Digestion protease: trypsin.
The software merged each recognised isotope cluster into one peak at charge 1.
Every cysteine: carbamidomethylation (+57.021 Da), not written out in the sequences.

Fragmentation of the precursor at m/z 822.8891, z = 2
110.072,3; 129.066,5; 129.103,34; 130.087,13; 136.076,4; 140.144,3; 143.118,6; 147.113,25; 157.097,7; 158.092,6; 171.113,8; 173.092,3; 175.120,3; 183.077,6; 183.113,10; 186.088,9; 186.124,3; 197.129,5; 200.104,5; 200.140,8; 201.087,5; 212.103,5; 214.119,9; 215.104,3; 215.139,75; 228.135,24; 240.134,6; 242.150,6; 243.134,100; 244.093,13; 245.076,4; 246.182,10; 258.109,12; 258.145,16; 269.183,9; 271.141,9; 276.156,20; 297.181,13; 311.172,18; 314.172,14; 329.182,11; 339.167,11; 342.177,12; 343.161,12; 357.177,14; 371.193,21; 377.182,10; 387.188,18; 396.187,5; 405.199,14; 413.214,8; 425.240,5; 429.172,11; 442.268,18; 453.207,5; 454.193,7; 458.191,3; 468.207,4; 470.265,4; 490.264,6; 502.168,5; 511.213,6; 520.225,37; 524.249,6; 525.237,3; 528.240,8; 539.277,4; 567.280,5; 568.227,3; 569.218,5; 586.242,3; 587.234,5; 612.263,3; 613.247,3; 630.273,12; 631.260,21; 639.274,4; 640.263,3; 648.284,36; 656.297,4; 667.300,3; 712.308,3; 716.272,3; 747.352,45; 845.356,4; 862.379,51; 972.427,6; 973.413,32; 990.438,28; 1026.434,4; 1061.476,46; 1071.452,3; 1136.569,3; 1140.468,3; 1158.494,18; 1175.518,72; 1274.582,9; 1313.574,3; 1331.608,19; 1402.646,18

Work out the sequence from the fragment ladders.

At charge 2+, a precursor m/z of 822.8891 gives a neutral mass of 1643.764 Da.

y series, C-terminal end first, starting from the mass of water plus a proton (19.018):
y1 147.113: +128.095 = K
y2 276.156: +129.043 = E
y3 405.199: +129.043 = E
y4 520.225: +115.026 = D
y5 648.284: +128.059 = Q
y6 747.352: +99.068 = V
y7 862.379: +115.027 = D
y8 990.438: +128.059 = Q
y9 1061.476: +71.038 = A
y10 1175.518: +114.042 = N
y11 1274.582: +99.064 = V
y12 1331.608: +57.026 = G
y13 1402.646: +71.038 = A
How far from the last y ion to MH+? 242.12 = maybe E + L/I, or K + N; order not shown

b ions, from the N-terminus, starting at a proton (1.007):
b2 243.134: +242.127 = maybe E + L/I, or K + N; order not shown
b3 314.172: +71.038 = A
b4 371.193: +57.021 = G
b5 470.265: +99.072 = V

These singly charged ions give only part of the sequence: <242.127>AGVNAQDVQDEEK.

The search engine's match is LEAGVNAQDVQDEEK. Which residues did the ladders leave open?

LE weighs 242.127, for the gap of 242.127.
Its calculated mass is 1643.764 Da, and the precursor gives 1643.764.

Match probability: 99%
Annotated peaks:
243.13 b2
215.14 a2
1175.52 y10
862.38 y7
1061.48 y9
747.35 y6
520.23 y4
648.28 y5
129.10 y1-18
973.41 y8-17
990.44 y8
147.11 y1
228.14 internal-VQ
631.26 y5-17
371.19 b4
276.16 y2
1331.61 y12
1158.49 y10-17
1402.65 y13
387.19 y3-18
442.27 a5
258.15 y2-18
405.20 y3
314.17 b3
357.18 internal-EAGV
244.09 internal-QD
130.09 y1-17
342.18 internal-AGVN
343.16 internal-QDV
630.27 y5-18
258.11 internal-EAG
429.17 internal-NAQD
214.12 internal-VN
1274.58 y11
271.14 internal-GVN
186.09 internal-NA
200.14 internal-VQ-28
413.21 internal-VNAQ
157.10 internal-GV
158.09 internal-NA-28
972.43 y8-18
183.08 internal-EA-18
567.28 b6-17
201.09 internal-EA
129.07 internal-AG
200.10 internal-AQ
470.27 b5
845.36 y7-17
245.08 internal-DE
458.19 internal-DVQD
173.09 internal-EA-28
186.12 internal-VN-28
215.10 internal-DV